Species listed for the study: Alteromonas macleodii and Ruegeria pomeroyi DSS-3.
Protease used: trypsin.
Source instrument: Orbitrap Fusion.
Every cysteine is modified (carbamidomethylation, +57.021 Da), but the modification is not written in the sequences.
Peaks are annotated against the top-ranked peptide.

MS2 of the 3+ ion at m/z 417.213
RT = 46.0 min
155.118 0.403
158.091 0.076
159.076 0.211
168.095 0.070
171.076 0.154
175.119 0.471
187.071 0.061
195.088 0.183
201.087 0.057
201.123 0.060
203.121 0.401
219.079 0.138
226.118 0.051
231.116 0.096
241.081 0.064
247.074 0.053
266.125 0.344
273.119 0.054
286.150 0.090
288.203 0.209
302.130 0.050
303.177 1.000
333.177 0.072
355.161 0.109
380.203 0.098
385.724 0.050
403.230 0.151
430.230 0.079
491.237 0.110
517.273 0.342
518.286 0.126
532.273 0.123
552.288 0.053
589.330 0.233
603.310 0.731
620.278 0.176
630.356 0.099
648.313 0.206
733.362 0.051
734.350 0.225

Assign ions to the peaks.
- 175.12: y1+
- 303.18: y2+
- 517.27: y4+
- 630.36: y5+
- 380.20: y6++
- 195.09: b2+
- 266.13: b3+
- 491.24: b5+
- 620.28: b6+
- 733.36: b7+
- 158.09: y1-NH3+
- 286.15: y2-NH3+
- 302.13: b6-NH3++
- 226.12: internal PQ
- 355.16: internal PQE

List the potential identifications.
GHAPQELVDQR
ID confidence: firm

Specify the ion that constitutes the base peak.
That peak, m/z 303.177, is y2+: the last 2 residues (QR), charge 1+.

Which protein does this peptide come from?
Multidrug resistance protein MdtA-like barrel-sandwich hybrid domain-containing protein (SPO0111, Q5LWQ4, Ruegeria pomeroyi), residues 159 to 169.